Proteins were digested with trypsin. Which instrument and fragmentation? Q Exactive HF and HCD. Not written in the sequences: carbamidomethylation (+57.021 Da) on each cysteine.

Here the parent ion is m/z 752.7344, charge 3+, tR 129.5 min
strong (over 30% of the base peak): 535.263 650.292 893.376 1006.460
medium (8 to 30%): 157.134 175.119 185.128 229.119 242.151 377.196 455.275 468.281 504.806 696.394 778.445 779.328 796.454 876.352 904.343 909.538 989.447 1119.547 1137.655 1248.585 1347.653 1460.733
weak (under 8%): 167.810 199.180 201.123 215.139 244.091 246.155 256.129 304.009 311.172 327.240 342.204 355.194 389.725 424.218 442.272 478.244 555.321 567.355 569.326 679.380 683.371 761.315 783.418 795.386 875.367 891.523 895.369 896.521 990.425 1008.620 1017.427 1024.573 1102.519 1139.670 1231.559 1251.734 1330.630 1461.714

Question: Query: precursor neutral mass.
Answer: (m/z − 1.00728) × 3 = 2255.181 Da.

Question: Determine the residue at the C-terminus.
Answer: Arginine (R).

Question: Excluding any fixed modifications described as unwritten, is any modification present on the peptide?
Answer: No modification to report.

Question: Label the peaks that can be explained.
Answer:
* 175.119 = y1 +R
* 246.155 = y2 +A
* 377.196 = y3 +M
* 478.244 = y4 +T
* 535.263 = y5 +G
* 650.292 = y6 +D
* 779.328 = y7 +E
* 893.376 = y8 +N
* 1006.460 = y9 +L
* 1119.547 = y10 +I
* 1248.585 = y11 +E
* 1347.653 = y12 +V
* 1460.733 = y13 +I
* 185.128 = b2 +LA
* 242.151 = b3 +G
* 796.454 = b9
* 909.538 = b10 +I
* 1137.655 = b12 +VE
* 875.367 = y8-H2O
* 876.352 = y8-NH3
* 1102.519 = y10-NH3
* 1231.559 = y11-NH3
* 1330.630 = y12-NH3
* 679.380 = b8-H2O
* 778.445 = b9-H2O
* 891.523 = b10-H2O
* 157.134 = a2
* 201.123 = int(LS)
* 229.119 = int(VE)
* 244.091 = int(NE)
* 256.129 = int(SPA)
* 342.204 = int(IVE)
* 468.281 = int(PASVI)

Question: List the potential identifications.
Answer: LAGLSPASVIVEILNEDGTMAR (confidence 99%)

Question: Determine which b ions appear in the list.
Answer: b2, b3, b9, b10 and b12.

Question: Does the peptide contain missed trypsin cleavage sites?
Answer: No missed cleavages.